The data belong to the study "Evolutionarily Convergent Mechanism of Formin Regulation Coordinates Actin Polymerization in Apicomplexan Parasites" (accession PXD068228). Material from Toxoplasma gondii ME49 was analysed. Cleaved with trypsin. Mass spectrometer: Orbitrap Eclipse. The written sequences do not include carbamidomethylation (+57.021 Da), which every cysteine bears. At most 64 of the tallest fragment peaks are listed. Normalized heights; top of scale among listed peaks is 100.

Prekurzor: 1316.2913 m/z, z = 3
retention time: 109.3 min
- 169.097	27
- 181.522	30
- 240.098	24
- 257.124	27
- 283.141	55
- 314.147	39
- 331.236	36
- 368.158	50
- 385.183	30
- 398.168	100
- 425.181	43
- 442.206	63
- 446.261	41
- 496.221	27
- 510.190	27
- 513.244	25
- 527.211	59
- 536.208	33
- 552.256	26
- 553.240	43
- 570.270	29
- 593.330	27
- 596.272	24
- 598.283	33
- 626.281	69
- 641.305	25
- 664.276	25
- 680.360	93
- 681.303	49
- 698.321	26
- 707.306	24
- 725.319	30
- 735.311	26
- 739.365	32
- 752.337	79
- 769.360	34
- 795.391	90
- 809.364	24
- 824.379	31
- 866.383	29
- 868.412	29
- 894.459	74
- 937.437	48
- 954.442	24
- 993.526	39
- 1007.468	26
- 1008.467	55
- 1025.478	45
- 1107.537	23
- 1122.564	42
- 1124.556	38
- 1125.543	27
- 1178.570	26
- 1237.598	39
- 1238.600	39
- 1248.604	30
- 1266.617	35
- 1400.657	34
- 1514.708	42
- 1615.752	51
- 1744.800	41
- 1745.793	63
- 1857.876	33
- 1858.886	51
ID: QQQGQQAGGAAVAAPTPANDEVIETNYDEVVDSFDALK
Posterior probability: 99%
Modified residues: none
Chemical formula: C168H260N46O64
Calculated mass: 3945.8504 Da
Mass error: +0.4 ppm
Share of listed intensity explained: 78%
From protein: RNA helicase (TGME49_250770, A0A125YLG2)
Observed mass: 3945.852 Da
Annotated peaks:
ion	m/z
int AP	169.10
b2-NH3	240.10
b2	257.12
int PAN	283.14
int QQG	314.15
y3	331.24
b3-NH3	368.16
b3	385.18
int PAND	398.17
b4-NH3	425.18
b4	442.21
y4	446.26
int PANDE	527.21
b5-H2O	552.26
b5-NH3	553.24
b5	570.27
y5	593.33
int PTPAND	596.27
int PANDEV	626.28
y6	680.36
b6-NH3	681.30
b6	698.32
b7-NH3	752.34
b7	769.36
y7	795.39
b8-NH3	809.36
b9-NH3	866.38
y8	894.46
b10	954.44
y9	993.53
b11-H2O	1007.47
b11	1025.48
y10	1122.56
b12	1124.56
b13-NH3	1178.57
y11	1237.60
y11 13C	1238.60
b14-H2O	1248.60
b14	1266.62
y12	1400.66
y13	1514.71
y14	1615.75
y15	1744.80
y15 13C	1745.79
y16	1857.88
y16 13C	1858.89